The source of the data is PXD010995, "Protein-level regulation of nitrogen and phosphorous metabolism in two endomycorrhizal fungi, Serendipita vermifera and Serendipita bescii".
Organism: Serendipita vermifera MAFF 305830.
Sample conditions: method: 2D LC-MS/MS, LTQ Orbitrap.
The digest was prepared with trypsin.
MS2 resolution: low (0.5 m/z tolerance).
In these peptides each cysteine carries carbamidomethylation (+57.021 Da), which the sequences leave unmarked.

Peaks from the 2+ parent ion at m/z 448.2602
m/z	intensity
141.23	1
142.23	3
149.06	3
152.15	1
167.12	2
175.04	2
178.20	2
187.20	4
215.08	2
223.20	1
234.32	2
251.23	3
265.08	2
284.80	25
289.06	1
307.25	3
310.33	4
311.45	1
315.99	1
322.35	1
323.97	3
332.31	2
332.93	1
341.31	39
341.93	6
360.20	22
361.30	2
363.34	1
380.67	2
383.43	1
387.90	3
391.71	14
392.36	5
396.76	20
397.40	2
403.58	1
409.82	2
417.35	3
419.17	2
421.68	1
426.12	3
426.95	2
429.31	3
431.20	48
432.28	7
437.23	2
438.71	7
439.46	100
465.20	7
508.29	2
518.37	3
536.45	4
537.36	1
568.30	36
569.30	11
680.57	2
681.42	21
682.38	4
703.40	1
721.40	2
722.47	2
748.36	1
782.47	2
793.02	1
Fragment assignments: 439.46 -> prec-18^2+; 431.20 -> y4; 341.31 -> y6^2+; 568.30 -> y5; 284.80 -> y5^2+; 360.20 -> y3; 681.42 -> y6; 391.71 -> y7^2+; 569.30 -> y5 iso1; 432.28 -> y4 iso1; 465.20 -> b4; 682.38 -> y6 iso1; 310.33 -> b3-18; 536.45 -> b5; 187.20 -> a2; 518.37 -> b5-18; 215.08 -> b2; 175.04 -> y1; 361.30 -> y3 iso1; 537.36 -> b5 iso1
Plausible peptides:
1) LTIHAGQR (prob. 0.99)
Mass error: +2.6 ppm; Cleavages seen: 6 of 7; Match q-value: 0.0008; Protein: Laccase (M408DRAFT_327727, A0A0C3ASH0); Position in protein: 269-276; Precursor neutral mass: 894.506 Da; Stretches of unproven order: G6-Q7